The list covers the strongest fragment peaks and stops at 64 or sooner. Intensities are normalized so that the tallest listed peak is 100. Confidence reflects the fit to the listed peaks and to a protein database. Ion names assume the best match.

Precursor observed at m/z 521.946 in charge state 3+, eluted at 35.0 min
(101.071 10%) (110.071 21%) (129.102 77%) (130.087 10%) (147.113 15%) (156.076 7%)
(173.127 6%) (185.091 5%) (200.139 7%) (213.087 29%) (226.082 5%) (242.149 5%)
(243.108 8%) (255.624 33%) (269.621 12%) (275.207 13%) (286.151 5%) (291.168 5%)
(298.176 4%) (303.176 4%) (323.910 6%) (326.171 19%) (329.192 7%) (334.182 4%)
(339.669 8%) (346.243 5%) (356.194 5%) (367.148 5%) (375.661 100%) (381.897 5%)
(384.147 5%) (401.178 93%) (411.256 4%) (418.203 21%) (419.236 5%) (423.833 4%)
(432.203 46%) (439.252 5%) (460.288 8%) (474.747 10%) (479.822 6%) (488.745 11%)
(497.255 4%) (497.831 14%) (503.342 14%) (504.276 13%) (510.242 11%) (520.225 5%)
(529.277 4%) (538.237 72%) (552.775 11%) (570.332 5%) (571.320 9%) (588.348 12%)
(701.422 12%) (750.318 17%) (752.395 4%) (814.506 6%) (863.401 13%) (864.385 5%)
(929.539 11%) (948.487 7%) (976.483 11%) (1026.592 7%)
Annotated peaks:
147.113 y1 +K
275.207 y2 +K
346.243 y3 +A
460.288 y4 +N
588.348 y5 +Q
814.506 y7 +LI
929.539 y8 +D
1026.592 y9 +P
286.151 b2 +RE
401.178 b3 +D
538.237 b4 +H
269.621 b4^2
750.318 b6 +PD
375.661 b6^2
863.401 b7 +L
432.203 b7^2
976.483 b8 +I
488.745 b8^2
552.775 b9^2 +Q
129.102 y1-18
130.087 y1-17
571.320 y5-17
384.147 b3-17
520.225 b4-18
367.148 b6-17^2
510.242 a4
948.487 a8
185.091 internal PD-28
200.139 internal AK
213.087 internal PD
242.149 internal IQ
243.108 internal QN
326.171 internal PDL
356.194 internal IQN
439.252 internal PDLI
101.071 imm. Q
110.071 imm. H
Likeliest peptide: REDHPDLIQNAKK (prob. 99%)
Elemental formula: C66H110N22O22
Calculated mass: 1562.8165 Da
Explained intensity: 76%
Cleavages seen: 11 of 12
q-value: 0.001
Protein: Nucleolar transcription factor 1 (UBTF, P17480)
Protein positions: 180-192
Organism: Homo sapiens
Observed mass: 1562.816 Da

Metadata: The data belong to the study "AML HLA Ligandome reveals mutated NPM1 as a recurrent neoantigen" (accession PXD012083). Sampled organism(s): Homo sapiens. The peptides were analyzed without enzymatic digestion. Ions fragmented via HCD.